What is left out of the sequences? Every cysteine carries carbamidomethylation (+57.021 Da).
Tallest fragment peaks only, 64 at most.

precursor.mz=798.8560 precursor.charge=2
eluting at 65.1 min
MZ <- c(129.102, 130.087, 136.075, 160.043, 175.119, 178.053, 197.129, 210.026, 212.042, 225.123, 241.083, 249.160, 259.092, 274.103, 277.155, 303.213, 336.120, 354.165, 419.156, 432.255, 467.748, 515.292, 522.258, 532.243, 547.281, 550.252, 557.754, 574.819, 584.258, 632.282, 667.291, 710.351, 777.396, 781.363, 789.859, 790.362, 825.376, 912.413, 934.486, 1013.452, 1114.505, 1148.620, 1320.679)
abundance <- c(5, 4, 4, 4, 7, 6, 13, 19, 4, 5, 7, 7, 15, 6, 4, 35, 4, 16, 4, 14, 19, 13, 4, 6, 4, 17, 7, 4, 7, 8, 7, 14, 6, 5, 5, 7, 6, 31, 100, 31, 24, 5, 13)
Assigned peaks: 129.102 = y1-H2O, 130.087 = y1-NH3, 136.075 = immonium Y, 197.129 = a2, 225.123 = b2, 354.165 = b3, 432.255 = y3, 547.281 = y4, 557.754 = y9^2+, 584.258 = b5, 667.291 = b6-H2O, 710.351 = y5, 789.859 = precursor-H2O^2+, 790.362 = precursor-H2O^2+ isotope, 825.376 = y6, 912.413 = y7, 1013.452 = y8, 1114.505 = y9
Possible identities:
1. [Gln->pyro-Glu]-QIEETTSDYDREK, 99%
Chemical formula: C66H101N17O29; Mass error: +1.5 ppm; Matched intensity: 39%; Bonds covered: 9 of 12; Protein's organism: Pseudomonas aeruginosa; Observed mass: 1595.697 Da; Residues the ladder does not order: Q1-I2, R11-K13
Probably mixed in: IYGDTIPGHQPDKR, charge 2, m/z 798.91; its peaks: 175.119 = y1, 277.155 = b2, 303.213 = y2, 515.292 = y4, 550.252 = b5, 934.486 = y8, 1148.620 = y10

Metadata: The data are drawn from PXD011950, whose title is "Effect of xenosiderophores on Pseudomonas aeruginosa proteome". Sample organism: Pseudomonas aeruginosa PAO1. Sample conditions: strain: PAO1; material: cell lysate; medium: iron-starvation medium. Proteins were proteolysed with trypsin. What were the spectra measured on? Q Exactive.